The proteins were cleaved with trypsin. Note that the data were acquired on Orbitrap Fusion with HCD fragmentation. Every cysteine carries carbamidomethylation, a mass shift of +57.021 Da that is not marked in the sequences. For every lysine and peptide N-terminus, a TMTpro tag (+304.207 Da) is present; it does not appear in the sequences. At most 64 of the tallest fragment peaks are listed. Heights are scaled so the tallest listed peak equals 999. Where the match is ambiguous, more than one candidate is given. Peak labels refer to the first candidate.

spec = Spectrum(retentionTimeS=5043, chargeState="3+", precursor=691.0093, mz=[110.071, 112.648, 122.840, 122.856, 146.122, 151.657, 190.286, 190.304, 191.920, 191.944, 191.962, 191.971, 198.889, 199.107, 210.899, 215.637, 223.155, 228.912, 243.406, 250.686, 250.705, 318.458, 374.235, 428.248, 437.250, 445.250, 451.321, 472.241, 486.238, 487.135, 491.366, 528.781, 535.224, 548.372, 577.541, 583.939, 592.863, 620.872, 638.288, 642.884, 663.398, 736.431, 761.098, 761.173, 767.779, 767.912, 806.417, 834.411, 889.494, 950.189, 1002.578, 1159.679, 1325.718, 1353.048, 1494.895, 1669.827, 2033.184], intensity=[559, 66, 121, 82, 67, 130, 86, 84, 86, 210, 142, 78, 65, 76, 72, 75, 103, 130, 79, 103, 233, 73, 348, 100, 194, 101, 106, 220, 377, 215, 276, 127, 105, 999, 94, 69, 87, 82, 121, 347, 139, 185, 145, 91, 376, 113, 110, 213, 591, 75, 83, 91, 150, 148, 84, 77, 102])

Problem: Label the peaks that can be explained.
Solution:
451.32 y1 +K
548.37 y2 +P
663.40 y3 +D
889.49 y5 +PE
445.25 y5^2
1002.58 y6 +L
535.22 b6^2
638.29 b3-98
834.41 b5-98
486.24 b6-98^2
110.07 imm(H)

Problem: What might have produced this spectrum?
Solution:
* S[Phospho]PS[Phospho]PVHLPEDPK - 99%

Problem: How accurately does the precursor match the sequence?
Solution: The calculated m/z equals 691.0101; accordingly, the error equals -1.2 ppm.

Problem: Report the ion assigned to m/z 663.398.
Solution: m/z: 663.398 | Ion: y3 | Description: the last 3 residues (DPK), charge 1+